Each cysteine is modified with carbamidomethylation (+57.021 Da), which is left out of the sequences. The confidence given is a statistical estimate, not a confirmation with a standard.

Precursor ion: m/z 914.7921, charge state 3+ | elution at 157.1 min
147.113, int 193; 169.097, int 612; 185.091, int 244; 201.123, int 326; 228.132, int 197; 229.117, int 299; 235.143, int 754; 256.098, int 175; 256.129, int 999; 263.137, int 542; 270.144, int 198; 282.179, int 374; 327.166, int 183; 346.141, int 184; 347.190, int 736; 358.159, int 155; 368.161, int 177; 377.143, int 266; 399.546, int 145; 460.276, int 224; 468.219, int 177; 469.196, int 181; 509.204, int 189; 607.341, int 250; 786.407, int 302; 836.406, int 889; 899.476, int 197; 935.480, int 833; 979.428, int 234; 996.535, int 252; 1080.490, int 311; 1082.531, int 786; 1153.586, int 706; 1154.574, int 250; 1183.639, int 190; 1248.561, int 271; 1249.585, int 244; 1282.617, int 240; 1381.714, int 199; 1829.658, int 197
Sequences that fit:
1) YVMDVEEITPAIVEAFVNDFLAEK (99%)
Elemental formula: C126H192N26O40S
Monoisotopic mass: 2741.3510 Da
Matched intensity: 70%
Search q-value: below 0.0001
Precursor neutral mass: 2741.354 Da
Annotated peaks:
| m/z | ion |
|---|---|
| 147.11 | y1 |
| 169.10 | internal-PA |
| 201.12 | internal-VE-CO |
| 229.12 | internal-VE |
| 235.14 | a2 |
| 263.14 | b2 |
| 270.14 | internal-TPA |
| 282.18 | internal-PAI |
| 346.14 | internal-VMD |
| 347.19 | y3 |
| 358.16 | internal-VEE |
| 377.14 | internal-NDF |
| 460.28 | y4 |
| 509.20 | b4 |
| 607.34 | y5 |
| 836.41 | y7 |
| 935.48 | y8 |
| 979.43 | b8 |
| 1080.49 | b9 |
| 1082.53 | y9 |
| 1153.59 | y10 |
| 1248.56 | b11 |
| 1282.62 | y11 |
| 1381.71 | y12 |

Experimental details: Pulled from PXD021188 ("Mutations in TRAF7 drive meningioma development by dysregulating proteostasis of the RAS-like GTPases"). Material from Homo sapiens was analysed. Conditions of this sample: material: primary meningeal cells; extract: tryptic digest, total proteome. Peptides were generated by digestion with trypsin. Acquisition instrument: Q Exactive HF.